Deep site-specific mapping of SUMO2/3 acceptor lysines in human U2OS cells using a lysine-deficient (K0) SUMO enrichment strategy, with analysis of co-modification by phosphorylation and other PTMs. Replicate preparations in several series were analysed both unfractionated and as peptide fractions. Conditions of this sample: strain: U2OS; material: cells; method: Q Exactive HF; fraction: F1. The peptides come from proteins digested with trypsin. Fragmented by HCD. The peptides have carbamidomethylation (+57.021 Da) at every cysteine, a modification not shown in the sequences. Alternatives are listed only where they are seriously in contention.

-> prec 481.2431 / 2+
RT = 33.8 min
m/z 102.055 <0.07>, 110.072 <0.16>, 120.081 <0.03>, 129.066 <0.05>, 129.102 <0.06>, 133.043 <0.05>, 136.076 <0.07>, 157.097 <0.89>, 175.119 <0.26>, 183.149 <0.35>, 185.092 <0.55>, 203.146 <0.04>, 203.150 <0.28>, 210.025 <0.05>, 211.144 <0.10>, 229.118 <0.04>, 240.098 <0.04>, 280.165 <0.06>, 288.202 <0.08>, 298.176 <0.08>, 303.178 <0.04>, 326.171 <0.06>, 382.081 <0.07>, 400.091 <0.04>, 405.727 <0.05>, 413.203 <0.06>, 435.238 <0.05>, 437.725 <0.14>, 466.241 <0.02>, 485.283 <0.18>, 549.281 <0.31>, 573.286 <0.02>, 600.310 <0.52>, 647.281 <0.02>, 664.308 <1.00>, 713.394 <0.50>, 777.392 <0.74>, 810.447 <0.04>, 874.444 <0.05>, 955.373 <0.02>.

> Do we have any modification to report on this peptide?
Yes. Modification(s): oxidation on M6.

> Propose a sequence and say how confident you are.
SPLDNM(ox)IR
Confidence: 99%

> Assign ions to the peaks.
a2+ 157.097
y1+ 175.119
PL-CO internal 183.149
b2+ 185.092
PL internal 211.144
LD internal 229.118
b3-H2O+ 280.165
y2+ 288.202
b3+ 298.176
PLD internal 326.171
y7-CH4SO++ 405.727
b4+ 413.203
y3+ 435.238
y7++ 437.725
y4-CH4SO+ 485.283
y4+ 549.281
y5-CH4SO+ 600.310
y5-NH3+ 647.281
y5+ 664.308
y6-CH4SO+ 713.394
y6+ 777.392
y7-CH4SO+ 810.447
y7+ 874.444

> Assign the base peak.
The peak at m/z 664.308 belongs to y5+, i.e. the last 5 residues (DNMIR), charge 1+.

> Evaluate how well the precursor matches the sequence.
The calculated m/z equals 481.2422; accordingly, the error equals +1.9 ppm.

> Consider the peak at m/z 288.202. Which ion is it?
m/z 288.202: y2+, the last 2 residues (IR), charge 1+.